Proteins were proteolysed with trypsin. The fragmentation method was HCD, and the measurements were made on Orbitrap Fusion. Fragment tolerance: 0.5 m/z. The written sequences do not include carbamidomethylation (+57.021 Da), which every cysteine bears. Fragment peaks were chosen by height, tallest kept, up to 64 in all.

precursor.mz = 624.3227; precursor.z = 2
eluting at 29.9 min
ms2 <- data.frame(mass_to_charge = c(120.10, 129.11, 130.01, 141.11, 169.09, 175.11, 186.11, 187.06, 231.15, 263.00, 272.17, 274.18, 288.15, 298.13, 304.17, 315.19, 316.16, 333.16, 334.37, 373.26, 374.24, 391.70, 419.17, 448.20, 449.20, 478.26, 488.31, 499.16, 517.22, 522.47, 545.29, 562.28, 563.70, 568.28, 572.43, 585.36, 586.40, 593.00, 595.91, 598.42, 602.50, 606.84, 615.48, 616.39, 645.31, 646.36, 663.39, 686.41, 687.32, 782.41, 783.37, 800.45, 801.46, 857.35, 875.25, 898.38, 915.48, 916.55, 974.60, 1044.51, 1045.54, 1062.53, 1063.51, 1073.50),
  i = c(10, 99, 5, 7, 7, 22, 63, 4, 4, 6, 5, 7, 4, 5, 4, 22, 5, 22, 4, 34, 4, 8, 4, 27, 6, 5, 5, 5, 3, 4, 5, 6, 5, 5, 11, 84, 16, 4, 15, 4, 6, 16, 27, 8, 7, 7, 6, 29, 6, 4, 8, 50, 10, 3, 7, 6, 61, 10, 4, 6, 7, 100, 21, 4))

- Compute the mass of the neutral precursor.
  1246.631 Da, which is the difference m/z − 1.00728 multiplied by 2.

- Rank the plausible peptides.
  GKFDNTPDVVR [99%]

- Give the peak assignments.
  120.10 -> Imm-F, 169.09 -> b2-NH3, 175.11 -> y1, 186.11 -> b2, 274.18 -> y2, 315.19 -> b3-H2O, 333.16 -> b3, 373.26 -> y3, 374.24 -> y3 isotope, 448.20 -> b4, 449.20 -> b4 isotope, 488.31 -> y4, 545.29 -> b5-NH3, 562.28 -> b5, 568.28 -> y5-NH3, 585.36 -> y5, 586.40 -> y5 isotope, 595.91 -> y10++, 615.48 -> prec-H2O++, 645.31 -> b6-H2O, 663.39 -> b6, 686.41 -> y6, 687.32 -> y6 isotope, 782.41 -> y7-H2O, 783.37 -> y7-NH3, 800.45 -> y7, 801.46 -> y7 isotope, 857.35 -> b8-H2O, 875.25 -> b8, 898.38 -> y8-NH3, 915.48 -> y8, 916.55 -> y8 isotope, 974.60 -> b9, 1044.51 -> y9-H2O, 1062.53 -> y9, 1063.51 -> y9 isotope, 1073.50 -> b10